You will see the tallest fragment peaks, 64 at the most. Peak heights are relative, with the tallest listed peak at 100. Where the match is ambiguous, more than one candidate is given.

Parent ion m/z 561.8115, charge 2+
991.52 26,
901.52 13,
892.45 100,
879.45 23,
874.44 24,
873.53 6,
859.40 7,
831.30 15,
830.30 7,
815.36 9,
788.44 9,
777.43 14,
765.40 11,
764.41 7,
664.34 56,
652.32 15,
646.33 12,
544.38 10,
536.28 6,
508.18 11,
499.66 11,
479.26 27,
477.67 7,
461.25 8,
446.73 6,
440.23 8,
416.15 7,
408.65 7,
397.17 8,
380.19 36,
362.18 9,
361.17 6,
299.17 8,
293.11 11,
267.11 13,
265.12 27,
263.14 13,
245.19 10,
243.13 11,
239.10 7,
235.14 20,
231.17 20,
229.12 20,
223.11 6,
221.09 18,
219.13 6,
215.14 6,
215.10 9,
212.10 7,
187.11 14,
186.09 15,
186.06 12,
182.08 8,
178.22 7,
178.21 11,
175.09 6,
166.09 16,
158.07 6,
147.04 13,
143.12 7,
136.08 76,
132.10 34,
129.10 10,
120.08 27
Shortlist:
- EHIVGQLDVL | 99%
Chemical formula: C50H83N13O16 | Monoisotopic mass: 1121.6081 Da | Error: +0.3 ppm | Explained intensity: 40% | Bonds covered: 8 of 9 | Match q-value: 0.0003 | Protein match: POC1 centriolar protein homolog A (POC1A, Q8NBT0) | Protein positions: 364-373 | Precursor neutral mass: 1121.608 Da
Fragment matches:
y1	132.10
y2	231.17
b2	267.11
int. GQL	299.17
b3-H2O	362.18
b3	380.19
b8++	446.73
b4-H2O	461.25
b4	479.26
b5	536.28
b6-H2O	646.33
b6	664.34
b7	777.43
b8-H2O	874.44
b8	892.45
b9	991.52

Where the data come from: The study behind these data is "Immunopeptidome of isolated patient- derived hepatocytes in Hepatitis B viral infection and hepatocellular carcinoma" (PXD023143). Sample origin: Homo sapiens. The sample: extract: HLA-I bound peptides (immunoprecipitation). Prep note: protease digestion skipped. Peptides were fragmented with HCD and the spectra were recorded on Orbitrap Fusion Lumos.